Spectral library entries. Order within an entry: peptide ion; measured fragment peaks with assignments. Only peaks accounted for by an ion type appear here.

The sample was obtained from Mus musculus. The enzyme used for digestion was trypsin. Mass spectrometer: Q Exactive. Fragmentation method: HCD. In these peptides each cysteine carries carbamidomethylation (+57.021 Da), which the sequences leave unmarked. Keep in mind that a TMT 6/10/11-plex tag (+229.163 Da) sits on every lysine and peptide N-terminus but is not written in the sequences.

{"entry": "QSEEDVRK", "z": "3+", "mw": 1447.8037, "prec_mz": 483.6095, "mz": [102.056,230.170,307.713,316.227,330.234,358.229,376.277,417.263,445.261,515.351,574.304,703.346,818.374], "intensity": [3,50,5,100,6,12,19,3,6,6,9,6,29], "ann": ["imm E","whole tag","y3-NH3++","y3++","a1","b1","y1","a2","b2","y2-NH3","b3","b4","b5"]}
Posterior probability: 0.99

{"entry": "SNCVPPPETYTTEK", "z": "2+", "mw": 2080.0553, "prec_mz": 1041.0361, "mz": [230.170,317.202,376.275,413.235,431.245,505.319,563.281,591.274,606.365,647.839,662.350,690.344,707.411,971.520,1197.613,1294.673,1391.729], "intensity": [62,7,26,5,18,6,76,100,22,22,53,37,8,18,7,11,32], "ann": ["whole tag","b1","y1","b2-H2O","b2","y2","a3","b3","y3","y9++","a4","b4","y4","y6","y8","y9","y10"]}
Posterior probability: 0.99

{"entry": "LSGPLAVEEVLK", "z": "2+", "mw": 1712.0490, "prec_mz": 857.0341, "mz": [102.056,230.171,315.260,343.255,376.276,402.292,430.287,487.308,489.361,584.363,588.430,669.452,697.446,717.474,740.487,768.481,828.507,867.553,945.583,996.594,1016.620,1125.638,1224.711,1226.746,1283.774,1370.804], "intensity": [3,100,16,29,38,6,15,12,20,2,10,9,14,5,4,16,2,7,9,6,4,8,4,3,3,5], "ann": ["imm E","whole tag","a1","b1","y1","a2","b2","b3","y2","b4","y3","a5","b5","y4","a6","b6","y5-H2O","b7","y6","b8","y7","b9","b10","y9","y10","y11"]}
Posterior probability: 0.99

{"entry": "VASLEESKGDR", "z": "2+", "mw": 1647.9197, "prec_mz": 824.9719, "mz": [158.093,175.119,230.171,301.244,329.239,372.282,400.277,459.315,469.301,487.307,600.392,701.437,729.434,737.911,791.458,815.964,816.460,858.478,902.489,1249.670,1303.668,1320.692,1321.698], "intensity": [3,48,100,35,37,3,19,4,4,24,4,3,13,12,9,4,12,10,5,3,4,13,18], "ann": ["y1-NH3","y1","whole tag","a1","b1","a2","b2","a3","b3-H2O","b3","b4","a5","b5","b10++","y5","p-H2O++","p-NH3++","b6","y6-H2O","y9","y10-NH3","y10","y10 isotope"]}
Posterior probability: 0.99

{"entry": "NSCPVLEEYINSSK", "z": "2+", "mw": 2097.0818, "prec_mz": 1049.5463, "mz": [136.076,169.133,197.128,228.134,230.170,316.218,344.213,376.275,403.249,413.234,431.246,439.253,463.307,550.339,563.280,568.298,573.266,591.275,664.383,688.326,731.359,759.402,777.467,787.398,872.485,900.480,940.526,1029.521,1040.545,1069.570,1158.558,1311.695,1507.822,1508.812], "intensity": [5,10,4,2,100,14,34,43,15,3,29,3,14,16,33,4,3,42,27,9,4,11,13,19,3,9,13,9,3,4,5,5,3,4], "ann": ["imm Y","internal-PV-CO","internal-PV","internal-IN","whole tag","a1","b1","y1","a2","b2-H2O","b2","internal-PVLE","y2","y3","a3","internal-PVLEE","b3-H2O","b3","y4","b4","internal-PVLEEY","a5","y5","b5","a6","b6","y6","b7","p-H2O++","y7","b8","y9","y11","y11 isotope"]}
Posterior probability: 0.99

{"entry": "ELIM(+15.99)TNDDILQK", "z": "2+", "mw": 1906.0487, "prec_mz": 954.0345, "mz": [230.077,230.170,331.218,359.213,376.276,444.302,472.297,486.325,487.306,504.335,557.386,585.381,617.419,668.418,730.503,732.415,769.467,845.530,883.514,922.033,922.535,960.556,998.539,1074.599,1113.564,1175.651,1177.552,1226.651,1258.684,1339.725,1371.763,1372.772], "intensity": [1,100,33,83,43,19,76,3,7,27,26,37,21,13,21,3,3,13,2,25,36,4,6,5,11,4,1,4,11,1,3,4], "ann": ["internal-ND","whole tag","a1","b1","y1","a2","b2","y2-H2O","y2-NH3","y2","a3","b3","y3","b4-CH4SO","y4","b4","b5-CH4SO","y5","b6-CH4SO","p-CH4SO++","p-CH4SO++ isotope","y6","b7-CH4SO","y7","b8-CH4SO","y8","b8","b9-CH4SO","y9-CH4SO","b10-CH4SO","y10-CH4SO","y10-CH4SO isotope"]}
Posterior probability: 0.99